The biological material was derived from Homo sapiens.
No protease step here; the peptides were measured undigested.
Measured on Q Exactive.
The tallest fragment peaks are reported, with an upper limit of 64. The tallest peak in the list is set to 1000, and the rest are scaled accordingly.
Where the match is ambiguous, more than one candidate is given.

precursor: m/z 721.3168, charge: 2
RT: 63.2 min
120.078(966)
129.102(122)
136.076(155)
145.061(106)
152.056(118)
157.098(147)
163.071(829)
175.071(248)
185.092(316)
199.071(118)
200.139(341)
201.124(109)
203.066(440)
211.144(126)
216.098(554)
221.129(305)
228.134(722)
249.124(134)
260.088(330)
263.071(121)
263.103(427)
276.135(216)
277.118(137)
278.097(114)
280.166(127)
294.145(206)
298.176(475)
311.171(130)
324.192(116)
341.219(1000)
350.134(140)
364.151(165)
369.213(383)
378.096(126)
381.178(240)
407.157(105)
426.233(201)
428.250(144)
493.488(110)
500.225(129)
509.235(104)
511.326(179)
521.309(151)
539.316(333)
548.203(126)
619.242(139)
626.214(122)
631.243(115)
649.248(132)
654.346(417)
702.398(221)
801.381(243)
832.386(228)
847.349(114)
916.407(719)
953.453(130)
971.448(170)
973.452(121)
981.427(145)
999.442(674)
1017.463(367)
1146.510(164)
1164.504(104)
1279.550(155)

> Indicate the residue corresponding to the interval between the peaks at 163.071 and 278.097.
That is a gap of 115.026, so it matches aspartate (D) (residue mass 115.027).

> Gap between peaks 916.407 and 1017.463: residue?
Measured gap 101.056 versus residue mass 101.048: a match to threonine (T).

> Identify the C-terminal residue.
Glycine, symbol G.

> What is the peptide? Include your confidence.
SPLAGLDM[Oxidation]DTFDSG
Estimated confidence: high, 99%

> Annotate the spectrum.
145.061: y2-H2O, 157.098: a2, 163.071: y2, 185.092: b2, 260.088: y3-H2O, 278.097: y3, 280.166: b3-H2O, 298.176: b3, 341.219: a4, 350.134: internal FDS, 364.151: internal DTF, 369.213: b4, 378.096: internal DM[Oxidation]D, 407.157: y4-H2O, 426.233: b5, 511.326: a6, 521.309: b6-H2O, 539.316: b6, 654.346: b7, 801.381: b8, 916.407: b9, 953.453: b10-CH4SO, 999.442: b10-H2O, 1017.463: b10, 1146.510: b11-H2O, 1279.550: b12

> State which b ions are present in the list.
b2, b3, b4, b5, b6, b7, b8, b9, b10 and b12.

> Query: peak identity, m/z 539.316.
What appears at m/z 539.316 is b6, namely the first 6 residues (SPLAGL), charge 1+.

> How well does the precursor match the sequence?
By calculation the m/z is 721.3112, which means an error of +7.7 ppm.